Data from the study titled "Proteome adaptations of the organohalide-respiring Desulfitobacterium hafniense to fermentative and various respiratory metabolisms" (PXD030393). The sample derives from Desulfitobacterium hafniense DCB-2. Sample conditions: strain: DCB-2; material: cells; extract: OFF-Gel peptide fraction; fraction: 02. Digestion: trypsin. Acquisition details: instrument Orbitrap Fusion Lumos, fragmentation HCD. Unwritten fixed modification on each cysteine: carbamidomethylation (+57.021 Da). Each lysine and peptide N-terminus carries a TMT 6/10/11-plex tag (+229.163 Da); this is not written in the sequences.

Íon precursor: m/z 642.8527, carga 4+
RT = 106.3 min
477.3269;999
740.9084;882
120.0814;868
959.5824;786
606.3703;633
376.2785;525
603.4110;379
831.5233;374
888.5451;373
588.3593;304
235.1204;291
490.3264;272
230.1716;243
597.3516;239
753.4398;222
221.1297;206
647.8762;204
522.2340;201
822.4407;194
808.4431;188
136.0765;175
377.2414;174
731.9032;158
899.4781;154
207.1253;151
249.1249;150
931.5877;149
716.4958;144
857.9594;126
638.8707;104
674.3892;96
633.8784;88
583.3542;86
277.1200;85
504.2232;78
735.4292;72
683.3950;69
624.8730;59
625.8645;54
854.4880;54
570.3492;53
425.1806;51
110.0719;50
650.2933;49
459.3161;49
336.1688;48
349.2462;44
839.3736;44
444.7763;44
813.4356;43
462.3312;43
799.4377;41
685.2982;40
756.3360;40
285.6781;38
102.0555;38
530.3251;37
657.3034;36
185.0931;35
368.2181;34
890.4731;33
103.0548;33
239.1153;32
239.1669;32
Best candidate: FILLDGAPHTADYATFETK
Assignment confidence: 0.99
Theoretical neutral mass: 2567.3677 Da | Matched intensity: 91% | Species: Desulfitobacterium hafniense | Neutral mass: 2567.382 Da | Residues whose order the peaks leave open: P8-H9
Assignments: 102.06 (E immonium); 110.07 (H immonium); 120.08 (F immonium); 136.08 (Y immonium); 207.13 (int. PH-CO); 221.13 (int. TF-CO); 230.17 (intact tag); 235.12 (int. PH); 239.12 (int. HT); 239.17 (y2^2); 249.12 (int. TF); 277.12 (int. FE); 336.17 (int. PHT); 349.25 (a1); 368.22 (y4-H2O^2); 376.28 (y1); 377.24 (b1); 425.18 (int. HTAD); 459.32 (y2-H2O); 462.33 (a2); 477.33 (y2); 490.33 (b2); 522.23 (int. PHTAD); 588.36 (y3-H2O); 597.35 (b9^2); 603.41 (b3); 606.37 (y3); 638.87 (b10-H2O^2); 647.88 (b10^2); 674.39 (b11-H2O^2); 683.40 (b11^2); 685.30 (int. PHTADY); 716.50 (b4); 731.90 (b12-H2O^2); 735.43 (y4-H2O); 740.91 (b12^2); 753.44 (y4); 813.44 (b13-H2O^2); 822.44 (b13^2); 831.52 (b5); 854.49 (y5); 857.96 (b14^2); 888.55 (b6); 899.48 (b15-H2O^2); 931.59 (a7); 959.58 (b7)